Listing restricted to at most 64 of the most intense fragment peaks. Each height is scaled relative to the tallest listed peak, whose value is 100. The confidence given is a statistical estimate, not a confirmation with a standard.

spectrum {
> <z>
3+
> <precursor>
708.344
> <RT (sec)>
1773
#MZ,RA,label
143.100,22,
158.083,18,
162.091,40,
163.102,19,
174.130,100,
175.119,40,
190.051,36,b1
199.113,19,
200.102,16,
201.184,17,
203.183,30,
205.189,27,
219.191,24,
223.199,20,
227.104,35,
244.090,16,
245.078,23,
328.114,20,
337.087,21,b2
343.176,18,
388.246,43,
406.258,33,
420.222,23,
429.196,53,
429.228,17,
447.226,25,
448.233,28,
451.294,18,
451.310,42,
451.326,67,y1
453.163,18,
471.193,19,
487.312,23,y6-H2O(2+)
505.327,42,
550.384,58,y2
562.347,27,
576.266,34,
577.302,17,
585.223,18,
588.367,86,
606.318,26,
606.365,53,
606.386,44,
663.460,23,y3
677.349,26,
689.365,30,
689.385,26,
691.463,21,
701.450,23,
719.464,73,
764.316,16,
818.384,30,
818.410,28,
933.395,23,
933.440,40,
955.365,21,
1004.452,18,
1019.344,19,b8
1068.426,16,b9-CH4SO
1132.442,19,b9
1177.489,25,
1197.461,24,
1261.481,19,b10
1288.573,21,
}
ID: (ac)-M(ox)M(ox)AEEHTDLEAQIVK(itraq8), high, 90%
Mods: acetylation on the N-terminus, oxidation on M1, oxidation on M2 and an iTRAQ 8-plex tag on K15; Bonds covered: 8 of 14

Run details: The sample was sourced from Felis catus. Conditions of this sample: time: 7 days post-infection. Protease for the digest: trypsin. Measured on TripleTOF 5600.